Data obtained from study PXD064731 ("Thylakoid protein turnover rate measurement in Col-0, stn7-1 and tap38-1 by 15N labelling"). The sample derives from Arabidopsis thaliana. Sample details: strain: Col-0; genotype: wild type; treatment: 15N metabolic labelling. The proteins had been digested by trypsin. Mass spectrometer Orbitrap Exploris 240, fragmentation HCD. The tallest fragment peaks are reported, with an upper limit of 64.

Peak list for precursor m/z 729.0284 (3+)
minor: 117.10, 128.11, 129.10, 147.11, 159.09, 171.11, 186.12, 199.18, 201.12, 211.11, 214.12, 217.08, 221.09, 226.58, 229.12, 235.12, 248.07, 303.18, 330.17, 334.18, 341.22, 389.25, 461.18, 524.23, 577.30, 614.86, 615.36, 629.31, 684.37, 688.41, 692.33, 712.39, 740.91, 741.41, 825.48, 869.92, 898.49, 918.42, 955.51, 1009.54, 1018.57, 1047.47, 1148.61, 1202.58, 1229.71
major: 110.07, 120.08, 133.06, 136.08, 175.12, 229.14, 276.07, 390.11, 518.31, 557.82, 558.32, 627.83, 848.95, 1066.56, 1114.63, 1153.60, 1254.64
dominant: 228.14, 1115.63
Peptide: DC[Carbamidomethyl]NVSELLTSGPSHAIDITR
ID confidence: confident, 99%
Close rivals: n/a
Modified residues: carbamidomethylation on C2
Theoretical neutral mass: 2184.0481 Da
Matched intensity: 33%
Bond coverage: 12 of 19
Neutral mass: 2184.063 Da
Order not shown by the fragments: D1-C2, S5-E6, P12-H14, A15-D17, I18-T19
Annotation: y1+ +R at 175.12 | y3+ +IT at 389.25 | y6+ +AID at 688.41 | y9+ +PSH at 1009.54 | y10+ +G at 1066.56 | y11+ +S at 1153.60 | y11++ at 577.30 | y12+ +T at 1254.64 | y12++ at 627.83 | y13++ +L at 684.37 | y14++ +L at 740.91 | y16++ +SE at 848.95 | y17++ +V at 898.49 | y18++ +N at 955.51 | b2+ +DC[Carbamidomethyl] at 276.07 | b3+ +N at 390.11 | y3-H2O++ at 186.12 | a2+ at 248.07 | int. SEL at 330.17 | int. C[Carbamidomethyl]NVS at 461.18 | imm. H at 110.07 | y14++ iso1 at 741.41